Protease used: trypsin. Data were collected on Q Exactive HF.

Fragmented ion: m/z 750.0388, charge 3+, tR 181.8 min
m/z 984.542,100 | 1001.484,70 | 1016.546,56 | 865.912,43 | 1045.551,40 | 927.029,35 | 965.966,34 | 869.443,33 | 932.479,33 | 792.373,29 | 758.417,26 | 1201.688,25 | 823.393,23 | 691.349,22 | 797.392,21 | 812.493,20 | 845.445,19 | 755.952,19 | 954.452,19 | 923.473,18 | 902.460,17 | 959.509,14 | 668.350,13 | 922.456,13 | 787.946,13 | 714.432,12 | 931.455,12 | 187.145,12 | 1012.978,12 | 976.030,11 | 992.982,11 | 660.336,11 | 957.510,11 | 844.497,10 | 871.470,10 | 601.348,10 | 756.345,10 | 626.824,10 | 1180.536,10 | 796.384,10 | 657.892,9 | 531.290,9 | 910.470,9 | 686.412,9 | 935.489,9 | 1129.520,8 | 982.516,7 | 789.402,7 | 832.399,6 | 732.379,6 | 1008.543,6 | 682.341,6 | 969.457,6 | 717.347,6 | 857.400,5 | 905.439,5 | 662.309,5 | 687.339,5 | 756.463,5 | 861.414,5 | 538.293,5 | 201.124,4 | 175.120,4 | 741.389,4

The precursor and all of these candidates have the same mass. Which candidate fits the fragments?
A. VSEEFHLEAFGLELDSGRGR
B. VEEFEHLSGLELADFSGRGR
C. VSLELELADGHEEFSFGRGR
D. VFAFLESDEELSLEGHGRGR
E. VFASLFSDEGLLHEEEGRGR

VFASLFSDEGLLHEEEGRGR, choice E. The counts of b and y ions that match are 2 for A, 1 for B, 1 for C, 3 for D and 10 for E.

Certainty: 0.99
Interpreted peaks:
y1	175.120
y11++	626.824
y12-H2O++	682.341
y12++	691.349
y14++	792.373
y7	832.399
y15-NH3++	857.400
y15++	865.912
y16++	922.456
y17++	965.966
y8	969.457
y18-NH3++	992.982
y18++	1001.484